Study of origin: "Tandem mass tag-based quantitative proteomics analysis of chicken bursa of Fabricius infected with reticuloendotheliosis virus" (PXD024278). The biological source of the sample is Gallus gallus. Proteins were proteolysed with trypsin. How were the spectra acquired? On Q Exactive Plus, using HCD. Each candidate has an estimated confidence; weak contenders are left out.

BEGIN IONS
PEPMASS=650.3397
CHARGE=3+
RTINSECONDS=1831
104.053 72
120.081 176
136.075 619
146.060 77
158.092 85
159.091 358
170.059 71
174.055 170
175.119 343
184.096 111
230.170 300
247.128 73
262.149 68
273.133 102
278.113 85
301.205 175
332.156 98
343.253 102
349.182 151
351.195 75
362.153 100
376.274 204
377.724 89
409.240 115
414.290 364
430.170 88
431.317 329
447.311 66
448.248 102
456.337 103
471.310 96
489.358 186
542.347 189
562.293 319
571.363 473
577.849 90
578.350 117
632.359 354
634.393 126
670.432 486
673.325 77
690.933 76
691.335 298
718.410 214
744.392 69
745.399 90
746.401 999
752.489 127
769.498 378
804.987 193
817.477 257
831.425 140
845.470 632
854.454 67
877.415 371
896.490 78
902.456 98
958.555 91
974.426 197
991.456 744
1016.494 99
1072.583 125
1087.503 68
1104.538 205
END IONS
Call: (tmt)-AIW(diox)NVINWENVSSR [90%]
Mods: a TMT 6/10/11-plex tag on the N-terminus and dioxidation on W3; Formula: C84[13C]4H134N23[15N]O26; Calculated monoisotopic mass: 1948.0006 Da; Error: -1.7 ppm; Share of listed intensity explained: 54%; Bonds covered: 13 of 13; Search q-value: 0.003; Protein: Superoxide dismutase (SOD2, A0A8V0XLB9); Location: 204-217; Stretches of unproven order: none
Explained peaks: 175.12 = y1, 262.15 = y2, 349.18 = y3, 448.25 = y4, 562.29 = y5, 691.34 = y6, 877.42 = y7, 991.46 = y8, 1104.54 = y9, 301.21 = b1, 414.29 = b2, 632.36 = b3, 746.40 = b4, 845.47 = b5, 958.56 = b6, 158.09 = y1-NH3, 332.16 = y3-NH3, 273.13 = y5-NH3 2+, 673.33 = y6-H2O, 974.43 = y8-NH3, 718.41 = a4, 817.48 = a5, 430.17 = internal NWE, 159.09 = immonium W, 230.17 = cleaved tag